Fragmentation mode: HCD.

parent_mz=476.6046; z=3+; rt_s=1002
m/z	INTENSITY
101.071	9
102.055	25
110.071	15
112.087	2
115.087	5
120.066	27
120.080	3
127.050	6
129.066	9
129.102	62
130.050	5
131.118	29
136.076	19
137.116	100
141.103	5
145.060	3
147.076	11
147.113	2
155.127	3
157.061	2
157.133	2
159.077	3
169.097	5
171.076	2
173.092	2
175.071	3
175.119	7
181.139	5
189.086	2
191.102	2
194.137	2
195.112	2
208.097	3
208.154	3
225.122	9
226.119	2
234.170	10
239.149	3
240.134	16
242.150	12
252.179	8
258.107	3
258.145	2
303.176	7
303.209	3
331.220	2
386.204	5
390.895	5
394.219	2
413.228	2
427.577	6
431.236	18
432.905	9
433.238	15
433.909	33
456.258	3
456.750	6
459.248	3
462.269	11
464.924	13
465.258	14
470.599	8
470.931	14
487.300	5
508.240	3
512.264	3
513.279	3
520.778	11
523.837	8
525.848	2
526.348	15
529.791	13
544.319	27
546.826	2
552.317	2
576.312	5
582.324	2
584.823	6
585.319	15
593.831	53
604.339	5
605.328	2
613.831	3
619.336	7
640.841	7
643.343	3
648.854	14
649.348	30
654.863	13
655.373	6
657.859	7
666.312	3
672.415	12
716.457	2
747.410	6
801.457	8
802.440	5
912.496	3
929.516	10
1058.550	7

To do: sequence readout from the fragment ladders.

The precursor at m/z 476.6046, charge 3+, has a neutral mass of 1426.792 Da.

The y ladder begins at 19.018 (water plus a proton) and is read from the C-terminus:
y1 147.076: +128.058 = Q
y2 303.176: +156.100 = R
y3 431.236: +128.060 = Q
y4 544.319: +113.083 = L/I
y5 672.415: +128.096 = K
y6 801.457: +129.042 = E
y7 929.516: +128.059 = Q
y8 1058.550: +129.034 = E
The gap from the last y ion to the whole peptide (MH+) is 369.25, which corresponds to an unresolved gap

So far the sequence reads {369.25}EQEKLQRQ, with masses in place of the unread parts. Read L as L or I.

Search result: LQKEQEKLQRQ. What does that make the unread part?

369.25: LQK, 369.238 by calculation
The whole peptide comes to 1426.789 Da, against 1426.792 measured.

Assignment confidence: very strong, 99%
Marked peaks:
y_1 147.076
y_2 303.176
y_3 431.236
y_4 544.319
y_5 672.415
y_6 801.457
y_7 929.516
y_7^2 465.258
y_8 1058.550
y_9^2 593.831
y_10^2 657.859
b_2 242.150
y_1-H2O 129.066
y_1-NH3 130.050
y_3-H2O 413.228
y_7-NH3 912.496
y_7-H2O^2 456.258
y_7-NH3^2 456.750
y_8-H2O^2 520.778
y_9-H2O^2 584.823
y_9-NH3^2 585.319
y_10-H2O^2 648.854
y_10-NH3^2 649.348
b_2-NH3 225.122
precursor-H2O^3 470.599
precursor-NH3^3 470.931
int(QKE) 386.204
int(KLQR) 526.348
imm(Q) 101.071
imm(E) 102.055
imm(R-NH3) 112.087